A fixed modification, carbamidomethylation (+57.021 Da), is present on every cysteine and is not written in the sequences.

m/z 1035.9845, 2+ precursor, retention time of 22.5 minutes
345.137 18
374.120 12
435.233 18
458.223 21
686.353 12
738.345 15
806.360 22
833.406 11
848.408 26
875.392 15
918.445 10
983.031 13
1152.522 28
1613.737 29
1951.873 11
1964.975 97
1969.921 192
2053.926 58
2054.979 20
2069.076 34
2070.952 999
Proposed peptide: SGEAIINYANYHDTSPYR
Certainty: 90%
PTMs: none; Chemical formula: C91H131N25O31; Monoisotopic mass: 2069.9443 Da; Precursor error: +4.9 ppm; Share of listed intensity explained: 70%; Backbone bonds with an ion: 7 of 17; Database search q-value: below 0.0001; From protein: Adhesion G protein-coupled receptor L2 (Adgrl2, Q8JZZ7); Residues: 244-261; Organism: Mus musculus; Measured neutral mass: 2069.954 Da; Residues the ladder does not order: S1-A4, I6-Y8, N10-Y11, D13-S15, P16-R18
Ion assignments:
y3: 435.233
y6: 738.345
y7: 875.392
y9: 1152.522
y13: 1613.737
b4: 345.137
b5: 458.223
b8: 848.408
precursor: 2070.952

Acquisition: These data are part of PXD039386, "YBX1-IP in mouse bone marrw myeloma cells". Organism: Mus musculus. The sample: material: bone marrow myeloma cells; treatment: immunoprecipitation with anti-YBX1 antibody; extract: YBX1 immunoprecipitate, in-gel trypsin digest. Cleavage enzyme: trypsin. For these measurements the instrument was Q Exactive HF and fragmentation was done by CID.